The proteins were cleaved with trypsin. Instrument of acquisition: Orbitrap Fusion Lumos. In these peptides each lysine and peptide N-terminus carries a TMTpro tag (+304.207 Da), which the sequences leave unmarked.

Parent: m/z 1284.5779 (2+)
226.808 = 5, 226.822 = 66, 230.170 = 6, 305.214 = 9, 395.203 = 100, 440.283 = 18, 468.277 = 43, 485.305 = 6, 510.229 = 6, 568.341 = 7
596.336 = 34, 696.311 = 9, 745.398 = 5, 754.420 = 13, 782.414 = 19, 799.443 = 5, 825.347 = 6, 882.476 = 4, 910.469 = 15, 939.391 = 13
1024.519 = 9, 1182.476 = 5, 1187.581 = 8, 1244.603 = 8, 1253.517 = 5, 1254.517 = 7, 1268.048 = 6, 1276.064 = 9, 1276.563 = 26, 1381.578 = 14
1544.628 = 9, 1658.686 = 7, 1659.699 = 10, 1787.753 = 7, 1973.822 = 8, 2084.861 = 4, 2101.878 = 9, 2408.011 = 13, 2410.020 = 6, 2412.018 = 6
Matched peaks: 395.203 = y3; 468.277 = b1; 596.336 = b2; 782.414 = b3; 440.283 = a1; 910.469 = b4; 1381.578 = y12; 939.391 = y7; 754.420 = a3; 1659.699 = y14 iso1; 1544.628 = y13; 305.214 = whole tag; 1024.519 = b5; 1276.064 = p-NH3++; 696.311 = y5; 1187.581 = b6; 1244.603 = b7; 568.341 = a2; 1254.517 = y10 iso1; 1658.686 = y14; 825.347 = y6; 510.229 = y4; 1253.517 = y10; 1182.476 = y9; 882.476 = a4
Peptide candidates:
#1 YQWQNYGAANENEWDGYR | 99%
Modified residues: only the fixed ones
Calculated monoisotopic mass: 2567.1427 Da
Mass error: -0.5 ppm
Bonds covered: 14 of 17
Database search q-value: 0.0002
Order not fixed by the main ion series: N10-E11, G16-R18